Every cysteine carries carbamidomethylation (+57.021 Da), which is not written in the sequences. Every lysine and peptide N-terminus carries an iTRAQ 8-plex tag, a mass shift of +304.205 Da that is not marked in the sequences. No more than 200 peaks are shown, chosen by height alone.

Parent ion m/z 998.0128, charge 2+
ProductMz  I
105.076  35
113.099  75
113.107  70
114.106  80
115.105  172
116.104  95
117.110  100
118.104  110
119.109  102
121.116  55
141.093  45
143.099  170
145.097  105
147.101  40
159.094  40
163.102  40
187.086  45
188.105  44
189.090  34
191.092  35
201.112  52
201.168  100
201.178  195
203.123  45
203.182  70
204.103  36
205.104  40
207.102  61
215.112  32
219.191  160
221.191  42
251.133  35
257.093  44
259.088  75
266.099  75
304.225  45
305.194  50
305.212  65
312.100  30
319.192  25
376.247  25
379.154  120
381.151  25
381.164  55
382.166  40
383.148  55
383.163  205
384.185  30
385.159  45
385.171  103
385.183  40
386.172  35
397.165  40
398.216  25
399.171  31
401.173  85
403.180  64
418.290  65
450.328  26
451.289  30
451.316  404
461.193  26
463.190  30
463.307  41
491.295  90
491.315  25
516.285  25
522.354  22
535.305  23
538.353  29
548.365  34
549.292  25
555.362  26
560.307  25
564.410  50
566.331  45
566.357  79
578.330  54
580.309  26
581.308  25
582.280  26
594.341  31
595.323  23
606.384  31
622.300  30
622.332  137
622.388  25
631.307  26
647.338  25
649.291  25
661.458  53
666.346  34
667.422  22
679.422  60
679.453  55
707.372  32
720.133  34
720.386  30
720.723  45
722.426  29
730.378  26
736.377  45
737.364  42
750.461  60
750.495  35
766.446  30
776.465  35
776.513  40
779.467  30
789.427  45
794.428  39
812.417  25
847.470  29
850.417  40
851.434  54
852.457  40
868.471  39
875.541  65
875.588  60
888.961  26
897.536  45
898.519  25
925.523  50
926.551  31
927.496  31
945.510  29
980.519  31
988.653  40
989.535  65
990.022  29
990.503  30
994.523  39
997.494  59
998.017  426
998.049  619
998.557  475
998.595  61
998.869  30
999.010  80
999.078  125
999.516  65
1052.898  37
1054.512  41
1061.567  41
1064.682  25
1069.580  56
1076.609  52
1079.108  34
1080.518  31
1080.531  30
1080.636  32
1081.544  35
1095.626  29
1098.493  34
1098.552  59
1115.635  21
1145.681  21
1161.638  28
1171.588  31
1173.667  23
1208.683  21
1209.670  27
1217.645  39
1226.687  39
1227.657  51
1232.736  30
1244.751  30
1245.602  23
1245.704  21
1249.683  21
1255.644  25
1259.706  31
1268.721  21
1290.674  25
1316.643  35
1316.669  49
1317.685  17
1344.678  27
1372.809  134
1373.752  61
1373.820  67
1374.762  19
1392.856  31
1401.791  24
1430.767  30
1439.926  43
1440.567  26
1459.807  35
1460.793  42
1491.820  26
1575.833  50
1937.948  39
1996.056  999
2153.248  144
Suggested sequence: WMNNFTFALDK
Assignment confidence: 99%
Chemical formula: C79[13C]14H139N21[15N]2O23S
Monoisotopic mass: 1994.0545 Da
Explained intensity: 19%
Cleavages seen: 9 of 10
Neutral mass: 1994.011 Da
Stretches of unproven order: F5-T6
Peak labels:
* 451.316 = y1
* 566.357 = y2
* 679.422 = y3
* 750.461 = y4
* 897.536 = y5
* 1259.706 = y8
* 1373.752 = y9
* 491.295 = b1
* 622.332 = b2
* 736.377 = b3
* 850.417 = b4
* 1098.552 = b6
* 1245.602 = b7
* 1316.643 = b8
* 1080.531 = b6-H2O
* 463.307 = a1
* 594.341 = a2
* 989.535 = prec-NH3(2+)
* 159.094 = immonium W
* 305.212 = intact tag
* 113.107 = reporter ion
* 114.106 = reporter ion
* 115.105 = reporter ion
* 116.104 = reporter ion
* 117.110 = reporter ion
* 118.104 = reporter ion
* 119.109 = reporter ion
* 121.116 = reporter ion
* 1081.544 = b6-H2O+i
* 1374.762 = y9+i

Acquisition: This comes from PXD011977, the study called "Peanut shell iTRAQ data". Sample: Arachis hypogaea. Sample details: run type: fraction series; material: shell; extract: high-pH reversed-phase peptide fraction; itraq channels: mixed treatment conditions. Proteins were digested with trypsin. The experiment used TripleTOF 5600 as its mass spectrometer.